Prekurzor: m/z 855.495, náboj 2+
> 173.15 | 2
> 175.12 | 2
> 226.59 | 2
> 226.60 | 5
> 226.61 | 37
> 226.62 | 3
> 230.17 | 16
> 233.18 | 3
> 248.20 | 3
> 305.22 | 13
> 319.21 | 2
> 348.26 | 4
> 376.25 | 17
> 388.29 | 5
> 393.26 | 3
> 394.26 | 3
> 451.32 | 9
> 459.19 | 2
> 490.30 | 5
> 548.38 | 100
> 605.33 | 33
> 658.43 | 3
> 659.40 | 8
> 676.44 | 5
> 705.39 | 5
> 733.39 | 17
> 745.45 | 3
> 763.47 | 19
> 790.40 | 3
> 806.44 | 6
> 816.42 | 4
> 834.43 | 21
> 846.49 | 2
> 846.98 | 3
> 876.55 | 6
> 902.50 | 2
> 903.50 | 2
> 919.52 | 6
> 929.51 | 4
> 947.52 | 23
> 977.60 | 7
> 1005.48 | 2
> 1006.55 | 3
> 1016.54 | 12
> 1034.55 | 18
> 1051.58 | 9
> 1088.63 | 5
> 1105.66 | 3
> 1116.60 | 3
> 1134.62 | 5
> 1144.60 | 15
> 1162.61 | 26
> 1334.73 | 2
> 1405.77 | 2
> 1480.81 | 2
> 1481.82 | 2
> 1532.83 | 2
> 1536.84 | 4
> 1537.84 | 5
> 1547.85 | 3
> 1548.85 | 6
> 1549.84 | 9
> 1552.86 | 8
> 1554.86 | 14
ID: (+304.21)-ANDQTLSQPK(+304.21) (prob. 99%)
PTMs: a TMTpro tag on the N-terminus and a TMTpro tag on K10; Calculated monoisotopic mass: 1708.9605 Da; Explained intensity: 71%; Protein: Histamine H1 receptor (Hrh1, P70174); Protein's organism: Mus musculus
Peak annotations:
305.22 → tag ion
348.26 → a1
376.25 → b1
451.32 → y1
459.19 → int(NDQT)
490.30 → b2
548.38 → y2
605.33 → b3
658.43 → y3-H2O
659.40 → y3-NH3
676.44 → y3
705.39 → a4
733.39 → b4
745.45 → y4-H2O
763.47 → y4
806.44 → a5
816.42 → b5-H2O
834.43 → b5
846.49 → p-H2O++
846.98 → p-NH3++
876.55 → y5
919.52 → a6
929.51 → b6-H2O
947.52 → b6
977.60 → y6
1006.55 → a7
1016.54 → b7-H2O
1034.55 → b7
1088.63 → y7-NH3
1105.66 → y7
1134.62 → a8
1144.60 → b8-H2O
1162.61 → b8
1334.73 → y9

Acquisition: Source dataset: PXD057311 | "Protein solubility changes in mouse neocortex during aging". Source species: Mus musculus. Experimental condition: run type: fraction series; material: neocortex; fraction: basic pH fraction 64. Proteins were subjected to digestion with trypsin. Spectra were acquired by HCD fragmentation; the instrument was Orbitrap Exploris 480.